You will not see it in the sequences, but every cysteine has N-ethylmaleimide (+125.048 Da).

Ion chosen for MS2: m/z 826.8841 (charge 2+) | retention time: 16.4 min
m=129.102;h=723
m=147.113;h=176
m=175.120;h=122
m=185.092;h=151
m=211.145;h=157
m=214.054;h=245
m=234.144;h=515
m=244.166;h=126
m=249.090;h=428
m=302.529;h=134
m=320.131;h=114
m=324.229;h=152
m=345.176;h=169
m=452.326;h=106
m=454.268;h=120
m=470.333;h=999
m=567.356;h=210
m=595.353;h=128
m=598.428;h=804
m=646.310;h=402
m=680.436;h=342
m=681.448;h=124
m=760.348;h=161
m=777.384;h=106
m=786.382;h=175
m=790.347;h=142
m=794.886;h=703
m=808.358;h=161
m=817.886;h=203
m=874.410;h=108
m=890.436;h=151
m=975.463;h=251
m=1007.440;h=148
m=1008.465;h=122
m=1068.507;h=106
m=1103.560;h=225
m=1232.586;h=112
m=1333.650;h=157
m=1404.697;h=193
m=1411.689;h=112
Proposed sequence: TM[Oxidation]ATEKTNNPWESK
Est. probability: 0.99
Mods: oxidation on M2
Intensity explained: 50%
Backbone bonds with an ion: 10 of 13
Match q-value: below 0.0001
Protein: ATP synthase F(0) complex subunit 8 (Mt-atp8, P11608)
Residues: 41-54
Measured neutral mass: 1651.754 Da
Order taken from the database: T1-M2, P10-E12
Ions assigned: 147.113: y1 | 234.144: y2 | 646.310: y5 | 760.348: y6 | 874.410: y7 | 975.463: y8 | 1103.560: y9 | 1232.586: y10 | 1333.650: y11 | 1404.697: y12 | 249.090: b2 | 320.131: b3 | 1007.440: b9 | 129.102: y1-H2O | 345.176: y3-H2O | 185.092: b2-CH4SO | 794.886: precursor-CH4SO²⁺ | 817.886: precursor-H2O²⁺

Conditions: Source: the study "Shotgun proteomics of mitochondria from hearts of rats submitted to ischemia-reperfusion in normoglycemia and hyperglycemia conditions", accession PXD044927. The analysed material came from Rattus norvegicus. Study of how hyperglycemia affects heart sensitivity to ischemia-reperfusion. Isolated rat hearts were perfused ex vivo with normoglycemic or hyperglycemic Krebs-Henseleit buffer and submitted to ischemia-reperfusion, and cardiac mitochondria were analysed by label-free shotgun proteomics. Recorded for this sample: material: cardiac mitochondria; treatment: ex vivo ischemia-reperfusion; medium: hyperglycemic Krebs-Henseleit buffer. The proteins underwent trypsin digestion. The experiment used Q Exactive HF as its mass spectrometer.